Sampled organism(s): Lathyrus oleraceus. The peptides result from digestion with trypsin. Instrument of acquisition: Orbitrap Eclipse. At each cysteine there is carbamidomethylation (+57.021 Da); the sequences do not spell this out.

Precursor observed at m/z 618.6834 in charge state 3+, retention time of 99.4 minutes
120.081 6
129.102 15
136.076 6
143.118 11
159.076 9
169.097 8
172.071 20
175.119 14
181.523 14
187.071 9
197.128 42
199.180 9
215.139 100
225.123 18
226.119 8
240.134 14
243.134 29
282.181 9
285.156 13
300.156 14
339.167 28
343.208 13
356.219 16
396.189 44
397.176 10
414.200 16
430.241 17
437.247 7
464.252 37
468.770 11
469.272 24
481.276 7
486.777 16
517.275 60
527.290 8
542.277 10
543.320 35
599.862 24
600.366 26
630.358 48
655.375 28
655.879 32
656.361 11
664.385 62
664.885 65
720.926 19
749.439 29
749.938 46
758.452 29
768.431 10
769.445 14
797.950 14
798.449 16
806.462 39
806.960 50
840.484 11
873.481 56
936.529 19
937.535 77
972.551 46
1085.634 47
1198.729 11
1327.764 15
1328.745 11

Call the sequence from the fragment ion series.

Charge 3+ and m/z 618.6834 put the neutral mass of the precursor at 1853.028 Da.

y series, C-terminal residue first, counted from water plus a proton (19.018):
y1 175.119: +156.101 = R
y3 343.208: +168.089 = a gap (could be A + P, in either order)
y4 430.241: +87.033 = S
y5 517.275: +87.034 = S
y6 630.358: +113.083 = L/I
y7 758.452: +128.094 = K
y8 873.481: +115.029 = D
y9 972.551: +99.070 = V
y10 1085.634: +113.083 = L/I
y11 1198.729: +113.095 = L/I
y12 1327.764: +129.035 = E
Last y ion to MH+: 526.27 = a gap, left open

The b-ion series, read from the N-terminus, with a start of 1.007 (one proton):
b2 243.134: +242.127 = a gap (could be E + L/I, or K + N, in either order)
b4 414.200: +171.066 = a gap (could be G + N, in either order)
b5 527.290: +113.090 = L/I

That gives [242.127][171.066]LELLVDKLSS[168.089]R; these steps do not settle the rest. L = Leu or Ile.

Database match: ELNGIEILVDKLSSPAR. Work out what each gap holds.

242.127: EL, 242.127 by calculation
171.066: NG, 171.064 by calculation
168.089: PA, 168.090 by calculation
Peptide mass: 1853.026 Da (calculated).

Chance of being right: 99%
Fragment ions: a2 at 215.139, y12^2 M+1 at 664.885, y12^2 at 664.385, y5 at 517.275, y8 at 873.481, y15^2 M+1 at 806.960, y6 at 630.358, y10 at 1085.634, y14^2 M+1 at 749.938, y9 at 972.551, b4-H2O at 396.189, y15^2 at 806.462, y10^2 at 543.320, y12-NH3^2 at 655.879, b2 at 243.134, y7 at 758.452, y14^2 at 749.439, b3-H2O at 339.167, y12-H2O^2 at 655.375, y11^2 M+1 at 600.366, y11^2 at 599.862, NG internal at 172.071, y13^2 at 720.926, b2-H2O at 225.123, y4 at 430.241, y9^2 at 486.777, b4 at 414.200, y15-NH3^2 M+1 at 798.449, IEI internal at 356.219, y12 at 1327.764, GIE internal at 300.156, y15-NH3^2 at 797.950, y1 at 175.119, y3 at 343.208, LNG internal at 285.156, y11 at 1198.729, b4-NH3 at 397.176, PA internal at 169.097, b5 at 527.290, y8^2 at 437.247